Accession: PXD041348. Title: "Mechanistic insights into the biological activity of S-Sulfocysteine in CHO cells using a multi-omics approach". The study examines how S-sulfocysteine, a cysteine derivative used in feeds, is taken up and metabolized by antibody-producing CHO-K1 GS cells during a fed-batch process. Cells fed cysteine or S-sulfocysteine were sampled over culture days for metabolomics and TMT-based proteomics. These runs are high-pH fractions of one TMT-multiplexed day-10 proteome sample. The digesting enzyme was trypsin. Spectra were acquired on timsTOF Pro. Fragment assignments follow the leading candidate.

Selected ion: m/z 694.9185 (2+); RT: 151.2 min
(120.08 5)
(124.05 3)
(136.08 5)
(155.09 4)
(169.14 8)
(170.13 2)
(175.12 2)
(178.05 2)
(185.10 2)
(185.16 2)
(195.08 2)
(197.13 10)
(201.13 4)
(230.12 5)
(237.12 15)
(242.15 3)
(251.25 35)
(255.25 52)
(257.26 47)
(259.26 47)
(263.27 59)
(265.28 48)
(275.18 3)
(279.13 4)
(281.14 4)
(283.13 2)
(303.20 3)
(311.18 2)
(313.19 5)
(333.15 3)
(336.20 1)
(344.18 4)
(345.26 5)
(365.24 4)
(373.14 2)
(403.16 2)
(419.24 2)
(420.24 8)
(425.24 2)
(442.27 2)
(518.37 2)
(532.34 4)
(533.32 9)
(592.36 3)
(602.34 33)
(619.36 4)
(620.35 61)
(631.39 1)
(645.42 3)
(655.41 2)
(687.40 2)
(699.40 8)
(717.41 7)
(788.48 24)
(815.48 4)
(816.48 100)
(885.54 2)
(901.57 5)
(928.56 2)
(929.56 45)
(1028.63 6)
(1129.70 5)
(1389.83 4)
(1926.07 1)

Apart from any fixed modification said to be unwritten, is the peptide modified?
Yes; a TMTpro tag on the N-terminus.

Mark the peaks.
420.24: b1 +[TMTpro]-D | 533.32: b2 +L | 620.35: b3 +S | 717.41: b4 +P | 816.48: b5 +V | 929.56: b6 +I | 1028.63: b7 +V | 242.15: y2-18 | 344.18: y3-17 | 442.27: y4-18 | 602.34: b3-18 | 699.40: b4-18 | 592.36: a3 | 788.48: a5 | 901.57: a6

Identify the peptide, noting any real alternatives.
[TMTpro]-DLSPVIVTQL
Confidence: 0.99